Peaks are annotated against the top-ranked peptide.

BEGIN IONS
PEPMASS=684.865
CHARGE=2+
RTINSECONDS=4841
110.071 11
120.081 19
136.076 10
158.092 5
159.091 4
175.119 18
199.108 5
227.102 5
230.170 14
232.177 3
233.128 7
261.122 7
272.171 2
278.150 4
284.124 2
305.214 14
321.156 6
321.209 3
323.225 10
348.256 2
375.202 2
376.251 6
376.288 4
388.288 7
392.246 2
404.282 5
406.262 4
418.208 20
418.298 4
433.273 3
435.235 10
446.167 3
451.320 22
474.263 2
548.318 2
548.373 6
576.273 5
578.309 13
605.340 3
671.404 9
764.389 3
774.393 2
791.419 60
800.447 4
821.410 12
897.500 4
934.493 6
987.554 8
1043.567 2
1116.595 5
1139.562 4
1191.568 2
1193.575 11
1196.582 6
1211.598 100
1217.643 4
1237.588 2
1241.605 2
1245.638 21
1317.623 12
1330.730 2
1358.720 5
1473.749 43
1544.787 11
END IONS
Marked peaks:
mz,ion
136.076,immonium Y
158.092,y1-NH3
159.091,immonium W
175.119,y1
305.214,cleaved tag
321.156,y2-NH3
348.256,a1
376.251,b1
418.208,y3-NH3
435.235,y3
446.167,internal-SDWG
548.318,y4
578.309,b3
605.340,y5
764.389,b4
774.393,y6-NH3
791.419,y6
821.410,b5
934.493,b6
Proposed sequence: (+304.21)-ASDWGLPYR (secure)
Chemical formula: C57[13C]7H94N14[15N]2O17
Calculated monoisotopic mass: 1367.7158 Da
Bond coverage: 6 of 8
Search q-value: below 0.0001
Protein: FAT atypical cadherin 1 (Fat1, A0A1L1SQU7)
Organism: Mus musculus

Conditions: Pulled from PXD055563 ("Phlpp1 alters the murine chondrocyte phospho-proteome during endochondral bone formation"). This sample is of Mus musculus origin. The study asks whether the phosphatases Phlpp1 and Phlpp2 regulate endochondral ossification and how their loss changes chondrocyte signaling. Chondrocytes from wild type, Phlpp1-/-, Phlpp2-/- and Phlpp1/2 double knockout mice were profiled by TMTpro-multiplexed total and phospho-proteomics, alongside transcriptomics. The sample: material: chondrocytes; extract: total protein (unenriched); fraction: 06. Enzyme: trypsin. Tandem mass spectra were obtained on Orbitrap Fusion Lumos.